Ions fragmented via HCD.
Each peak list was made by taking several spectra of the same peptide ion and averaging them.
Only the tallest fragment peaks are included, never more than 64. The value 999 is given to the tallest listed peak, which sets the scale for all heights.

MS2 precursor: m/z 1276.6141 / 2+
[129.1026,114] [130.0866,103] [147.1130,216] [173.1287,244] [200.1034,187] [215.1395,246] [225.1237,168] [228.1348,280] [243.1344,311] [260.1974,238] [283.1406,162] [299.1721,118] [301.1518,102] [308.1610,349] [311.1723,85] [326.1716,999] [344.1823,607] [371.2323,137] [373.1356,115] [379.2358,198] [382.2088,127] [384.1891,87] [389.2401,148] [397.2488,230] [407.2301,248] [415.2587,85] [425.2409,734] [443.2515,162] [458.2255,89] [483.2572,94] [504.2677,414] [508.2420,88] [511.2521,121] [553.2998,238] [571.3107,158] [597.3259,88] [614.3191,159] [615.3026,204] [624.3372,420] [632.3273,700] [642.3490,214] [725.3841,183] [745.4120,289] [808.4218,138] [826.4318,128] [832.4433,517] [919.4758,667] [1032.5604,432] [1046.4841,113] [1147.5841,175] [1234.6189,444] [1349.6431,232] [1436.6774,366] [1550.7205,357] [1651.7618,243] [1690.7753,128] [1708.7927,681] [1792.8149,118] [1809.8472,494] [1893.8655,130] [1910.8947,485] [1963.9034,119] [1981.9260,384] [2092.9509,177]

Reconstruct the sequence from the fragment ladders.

From precursor m/z 1276.6141 and charge 2+, the neutral mass comes to 2551.214 Da.

y series from the C-terminal end, starting value H2O + H+ (19.018):
y1 147.1130: +128.0952 = K
y2 260.1974: +113.0844 = L/I
y3 389.2401: +129.0427 = E
y4 504.2677: +115.0276 = D
y5 632.3273: +128.0596 = Q
y6 745.4120: +113.0847 = L/I
y7 832.4433: +87.0313 = S
y8 919.4758: +87.0325 = S
y9 1032.5604: +113.0846 = L/I
y10 1147.5841: +115.0237 = D
y11 1234.6189: +87.0348 = S
y12 1349.6431: +115.0242 = D
y13 1436.6774: +87.0343 = S
y14 1550.7205: +114.0431 = N
y15 1651.7618: +101.0413 = T
y16 1708.7927: +57.0309 = G
y17 1809.8472: +101.0545 = T
y18 1910.8947: +101.0475 = T
y19 1981.9260: +71.0313 = A
From the last y ion up to MH+: 570.29 = a gap of unknown composition

With a proton (1.007) as the starting point, the b ladder from the N-terminus reads:
b2 243.1344: +242.1271 = a gap that fits E + L/I, or K + N (order open)
b3 344.1823: +101.0479 = T
b4 443.2515: +99.0692 = V
b5 571.3107: +128.0592 = Q
b6 642.3490: +71.0383 = A

These steps get as far as (242.1271 Da)TVQATTGTNSDSDLSSLQDELK, leaving the gaps open. L stands for leucine or isoleucine, which have the same mass.

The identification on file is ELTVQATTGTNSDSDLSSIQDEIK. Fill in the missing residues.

242.1271 = EL (calculated 242.127)
Total: 2551.214 Da calculated, 2551.214 Da from the precursor.

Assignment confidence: confident
Assigned peaks:
326.1716: b3-H2O
425.2409: b4-H2O
632.3273: y5
1708.7927: y16
919.4758: y8
344.1823: b3
832.4433: y7
1809.8472: y17
1910.8947: y18
1234.6189: y11
1032.5604: y9
624.3372: b6-H2O
504.2677: y4
1981.9260: y19
1436.6774: y13
1550.7205: y14
243.1344: b2
745.4120: y6
228.1348: internal VQ
215.1395: a2
1651.7618: y15
553.2998: b5-H2O
260.1974: y2
1349.6431: y12
147.1130: y1
642.3490: b6
615.3026: y5-NH3
200.1034: internal QA
725.3841: b7-H2O
2092.9509: y20-NH3
1147.5841: y10
225.1237: b2-H2O
443.2515: b4
283.1406: internal QAT-H2O
614.3191: y5-H2O
571.3107: b5
389.2401: y3
371.2323: y3-H2O
1893.8655: y18-NH3
826.4318: b8-H2O
1690.7753: y16-H2O
1963.9034: y19-H2O
299.1721: internal VQA
1792.8149: y17-NH3
373.1356: internal QDE
129.1026: y1-H2O
1046.4841: y20-H2O^2+
130.0866: y1-NH3
301.1518: internal QAT
415.2587: a4